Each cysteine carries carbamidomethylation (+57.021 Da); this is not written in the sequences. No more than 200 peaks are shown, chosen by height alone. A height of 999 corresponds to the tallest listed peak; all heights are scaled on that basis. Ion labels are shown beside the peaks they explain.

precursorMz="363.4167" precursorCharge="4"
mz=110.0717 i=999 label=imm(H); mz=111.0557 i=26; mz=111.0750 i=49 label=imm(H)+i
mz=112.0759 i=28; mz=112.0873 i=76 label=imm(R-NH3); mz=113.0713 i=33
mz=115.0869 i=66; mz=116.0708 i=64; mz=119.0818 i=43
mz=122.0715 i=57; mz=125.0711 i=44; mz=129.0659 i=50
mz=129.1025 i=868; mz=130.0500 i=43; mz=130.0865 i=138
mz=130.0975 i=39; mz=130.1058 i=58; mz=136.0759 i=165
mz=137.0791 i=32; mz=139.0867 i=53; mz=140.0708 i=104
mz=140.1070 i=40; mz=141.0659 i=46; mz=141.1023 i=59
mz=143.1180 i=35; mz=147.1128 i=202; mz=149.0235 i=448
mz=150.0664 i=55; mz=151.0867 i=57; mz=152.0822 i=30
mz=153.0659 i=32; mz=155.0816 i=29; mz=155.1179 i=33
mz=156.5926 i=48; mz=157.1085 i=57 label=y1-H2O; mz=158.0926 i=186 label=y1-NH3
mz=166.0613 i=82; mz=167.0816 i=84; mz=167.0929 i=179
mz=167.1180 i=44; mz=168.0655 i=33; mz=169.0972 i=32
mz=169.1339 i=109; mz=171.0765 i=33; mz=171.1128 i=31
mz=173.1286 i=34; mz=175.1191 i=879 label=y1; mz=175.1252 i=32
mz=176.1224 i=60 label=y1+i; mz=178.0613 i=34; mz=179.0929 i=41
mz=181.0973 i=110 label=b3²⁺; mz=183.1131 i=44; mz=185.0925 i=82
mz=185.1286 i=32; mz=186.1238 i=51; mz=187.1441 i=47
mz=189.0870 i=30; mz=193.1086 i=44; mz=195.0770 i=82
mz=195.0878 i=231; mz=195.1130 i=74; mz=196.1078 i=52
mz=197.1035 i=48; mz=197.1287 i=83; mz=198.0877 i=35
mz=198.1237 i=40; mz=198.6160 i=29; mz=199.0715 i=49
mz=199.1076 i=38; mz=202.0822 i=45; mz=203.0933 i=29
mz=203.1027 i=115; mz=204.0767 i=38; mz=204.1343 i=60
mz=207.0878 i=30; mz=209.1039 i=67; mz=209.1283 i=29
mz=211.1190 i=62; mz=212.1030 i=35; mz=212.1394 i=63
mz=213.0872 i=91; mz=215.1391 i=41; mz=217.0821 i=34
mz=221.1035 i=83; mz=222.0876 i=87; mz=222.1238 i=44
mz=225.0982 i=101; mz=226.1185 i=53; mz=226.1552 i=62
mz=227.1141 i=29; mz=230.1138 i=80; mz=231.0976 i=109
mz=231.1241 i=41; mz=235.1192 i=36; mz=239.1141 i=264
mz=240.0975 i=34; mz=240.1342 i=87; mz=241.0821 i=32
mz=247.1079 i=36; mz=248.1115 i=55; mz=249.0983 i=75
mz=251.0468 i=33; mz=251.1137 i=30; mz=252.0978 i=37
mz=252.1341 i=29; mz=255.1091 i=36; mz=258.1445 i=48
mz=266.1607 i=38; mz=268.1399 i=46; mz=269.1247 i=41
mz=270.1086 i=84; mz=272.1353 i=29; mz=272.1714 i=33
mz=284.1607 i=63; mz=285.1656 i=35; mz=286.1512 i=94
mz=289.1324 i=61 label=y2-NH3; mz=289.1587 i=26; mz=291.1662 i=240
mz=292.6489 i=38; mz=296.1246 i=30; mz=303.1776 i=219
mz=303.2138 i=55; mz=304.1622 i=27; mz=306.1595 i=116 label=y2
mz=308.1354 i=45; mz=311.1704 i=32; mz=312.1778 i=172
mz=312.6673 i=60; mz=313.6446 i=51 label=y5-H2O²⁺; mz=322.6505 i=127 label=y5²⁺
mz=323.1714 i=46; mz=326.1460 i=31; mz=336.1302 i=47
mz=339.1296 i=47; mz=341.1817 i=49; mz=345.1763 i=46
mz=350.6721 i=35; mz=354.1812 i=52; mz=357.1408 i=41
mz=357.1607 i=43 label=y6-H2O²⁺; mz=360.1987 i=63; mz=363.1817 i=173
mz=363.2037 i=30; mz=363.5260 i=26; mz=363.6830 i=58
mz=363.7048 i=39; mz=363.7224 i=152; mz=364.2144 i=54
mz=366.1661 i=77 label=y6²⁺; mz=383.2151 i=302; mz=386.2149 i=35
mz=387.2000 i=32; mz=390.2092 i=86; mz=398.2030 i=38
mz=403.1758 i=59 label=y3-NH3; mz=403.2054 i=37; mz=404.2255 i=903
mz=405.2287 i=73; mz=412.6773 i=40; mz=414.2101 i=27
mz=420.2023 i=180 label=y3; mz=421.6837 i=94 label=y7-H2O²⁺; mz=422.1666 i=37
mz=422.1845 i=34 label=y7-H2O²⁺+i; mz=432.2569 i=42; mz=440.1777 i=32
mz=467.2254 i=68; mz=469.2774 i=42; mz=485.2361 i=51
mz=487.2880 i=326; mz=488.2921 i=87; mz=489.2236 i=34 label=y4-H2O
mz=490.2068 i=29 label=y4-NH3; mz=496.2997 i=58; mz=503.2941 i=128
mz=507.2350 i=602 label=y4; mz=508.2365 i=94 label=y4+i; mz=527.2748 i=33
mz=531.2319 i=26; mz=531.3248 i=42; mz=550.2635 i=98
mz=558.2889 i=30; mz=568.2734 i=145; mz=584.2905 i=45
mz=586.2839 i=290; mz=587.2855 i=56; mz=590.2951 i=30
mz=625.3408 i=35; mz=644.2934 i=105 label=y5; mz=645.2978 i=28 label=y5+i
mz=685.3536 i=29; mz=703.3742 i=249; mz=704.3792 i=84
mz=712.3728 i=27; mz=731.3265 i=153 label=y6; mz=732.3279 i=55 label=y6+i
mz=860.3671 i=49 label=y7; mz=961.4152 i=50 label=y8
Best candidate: MKTETESHSNMR (0.99)
Elemental formula: C56H95N19O22S2
Calculated monoisotopic mass: 1449.6340 Da
Share of listed intensity explained: 25%
Bond coverage: 9 of 11
Protein's organism: Mus musculus
Observed mass: 1449.638 Da
Order not fixed by the main ion series: M1-T3
Likely also present: KPDGSTVTQR, 3+, precursor 363.53. Ions: b2 226.1552, y2 303.1776, b3 341.1817, b4 398.2030, y3 404.2255, b5 485.2361, y4 503.2941, b6 586.2839, b7 685.3536

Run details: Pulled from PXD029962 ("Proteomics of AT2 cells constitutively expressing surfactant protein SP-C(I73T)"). Source species: Mus musculus. Sample conditions: strain: C57BL/6J; material: isolated lung alveolar type 2 cells; genotype: wild type (WT/CreERT). The proteins had been digested by trypsin. Note that the data were acquired on Q Exactive HF with HCD fragmentation.